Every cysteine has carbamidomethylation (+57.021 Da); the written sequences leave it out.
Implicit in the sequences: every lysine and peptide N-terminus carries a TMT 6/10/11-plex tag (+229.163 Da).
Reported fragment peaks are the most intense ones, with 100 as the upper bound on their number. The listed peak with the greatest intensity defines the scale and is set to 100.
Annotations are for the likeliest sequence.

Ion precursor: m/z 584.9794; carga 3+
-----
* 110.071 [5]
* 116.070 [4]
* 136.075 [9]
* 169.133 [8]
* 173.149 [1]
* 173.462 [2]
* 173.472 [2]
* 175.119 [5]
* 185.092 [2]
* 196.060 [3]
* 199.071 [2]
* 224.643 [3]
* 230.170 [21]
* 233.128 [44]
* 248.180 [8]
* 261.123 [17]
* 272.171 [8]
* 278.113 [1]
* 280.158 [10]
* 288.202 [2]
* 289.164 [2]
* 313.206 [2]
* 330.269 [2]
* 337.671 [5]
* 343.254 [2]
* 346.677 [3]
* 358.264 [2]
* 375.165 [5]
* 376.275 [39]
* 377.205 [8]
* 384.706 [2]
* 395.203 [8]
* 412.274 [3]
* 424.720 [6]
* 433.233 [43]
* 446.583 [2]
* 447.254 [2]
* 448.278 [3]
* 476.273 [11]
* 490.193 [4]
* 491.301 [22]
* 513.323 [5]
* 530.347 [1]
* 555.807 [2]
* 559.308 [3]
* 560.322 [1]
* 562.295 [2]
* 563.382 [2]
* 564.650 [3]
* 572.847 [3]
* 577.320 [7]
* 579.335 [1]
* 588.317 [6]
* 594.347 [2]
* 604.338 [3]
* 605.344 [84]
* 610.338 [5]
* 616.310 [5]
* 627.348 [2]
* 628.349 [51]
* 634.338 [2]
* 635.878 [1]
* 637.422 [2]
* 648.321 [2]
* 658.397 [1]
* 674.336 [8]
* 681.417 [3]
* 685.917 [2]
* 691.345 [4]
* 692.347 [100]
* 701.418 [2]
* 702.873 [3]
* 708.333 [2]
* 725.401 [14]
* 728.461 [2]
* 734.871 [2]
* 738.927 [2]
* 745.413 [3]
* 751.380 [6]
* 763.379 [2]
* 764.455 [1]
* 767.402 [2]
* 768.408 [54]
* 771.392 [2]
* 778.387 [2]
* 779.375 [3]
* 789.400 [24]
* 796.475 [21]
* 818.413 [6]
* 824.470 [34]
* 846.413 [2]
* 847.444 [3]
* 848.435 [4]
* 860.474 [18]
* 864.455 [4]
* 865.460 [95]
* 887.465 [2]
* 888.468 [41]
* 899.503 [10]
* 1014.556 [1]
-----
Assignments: 376.275 = y1, 491.301 = y2, 605.344 = y3, 768.408 = y4, 384.706 = y4 2+, 865.460 = y5, 433.233 = y5 2+, 377.205 = b1, 476.273 = b2, 577.320 = b3, 692.347 = b4, 789.400 = b5, 888.468 = b6, 358.264 = y1-H2O, 588.317 = y3-NH3, 751.380 = y4-NH3, 847.444 = y5-H2O, 848.435 = y5-NH3, 424.720 = y5-NH3 2+, 412.274 = b2-CH4SO, 513.323 = b3-CH4SO, 559.308 = b3-H2O, 628.349 = b4-CH4SO, 674.336 = b4-H2O, 725.401 = b5-CH4SO, 771.392 = b5-H2O, 824.470 = b6-CH4SO, 448.278 = a2, 860.474 = a6, 233.128 = int. PY-CO, 261.123 = int. PY, 278.113 = int. YN, 375.165 = int. PYN, 490.193 = int. PYND, 136.075 = imm. Y, 230.170 = intact tag
Ranked matches:
1) M[Oxidation]VTDPVPYNDK (99%)
PTMs: oxidation on M1; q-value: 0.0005; Species: Chaetomium thermophilum; Neutral mass: 1751.916 Da; Residues whose order the peaks leave open: none

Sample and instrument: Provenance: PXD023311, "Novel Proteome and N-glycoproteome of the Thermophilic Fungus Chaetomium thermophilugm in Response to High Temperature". The origin of the sample is Thermochaetoides thermophila. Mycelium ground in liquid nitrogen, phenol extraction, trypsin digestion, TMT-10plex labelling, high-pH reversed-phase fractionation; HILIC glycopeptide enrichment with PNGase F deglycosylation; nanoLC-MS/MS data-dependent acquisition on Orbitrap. Protease: trypsin. The instrument was Q Exactive Plus, and the fragmentation method was HCD.